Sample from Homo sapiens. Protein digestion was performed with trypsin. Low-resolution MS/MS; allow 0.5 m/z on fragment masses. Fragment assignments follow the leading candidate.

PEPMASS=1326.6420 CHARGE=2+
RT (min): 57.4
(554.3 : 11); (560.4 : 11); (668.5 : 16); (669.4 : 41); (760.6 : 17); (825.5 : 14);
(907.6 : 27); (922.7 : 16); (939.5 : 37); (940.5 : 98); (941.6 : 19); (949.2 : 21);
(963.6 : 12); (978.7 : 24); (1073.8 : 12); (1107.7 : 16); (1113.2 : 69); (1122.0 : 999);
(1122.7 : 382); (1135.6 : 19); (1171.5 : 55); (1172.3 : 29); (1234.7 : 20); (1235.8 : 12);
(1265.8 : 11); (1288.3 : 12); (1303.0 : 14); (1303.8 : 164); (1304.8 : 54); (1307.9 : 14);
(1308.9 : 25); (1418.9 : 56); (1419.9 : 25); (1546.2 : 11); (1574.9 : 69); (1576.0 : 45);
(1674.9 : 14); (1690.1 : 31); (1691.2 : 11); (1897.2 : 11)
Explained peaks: 560.4 = y5, 760.6 = y7, 907.6 = y8, 978.7 = y9, 1303.8 = y12, 1418.9 = y13, 1574.9 = y15, 1690.1 = y16, 1122.0 = y21(2+), 1135.6 = b10, 1234.7 = b11, 1674.9 = b15, 1113.2 = y21-H2O(2+), 1235.8 = b11 isotope, 1304.8 = y12 isotope, 1419.9 = y13 isotope, 1576.0 = y15 isotope, 1691.2 = y16 isotope
Call: FYVPPTQ(+0.98)EDGVDPVEAFAQ(+0.98)NVLSK
Match confidence: 0.80
Lower-ranked matches: FYVPPTQ(+0.98)EDGVDPVEAFAQN(+0.98)VLSK (0.15)
Same sequence; the site is what is uncertain.
Protein's organism: Homo sapiens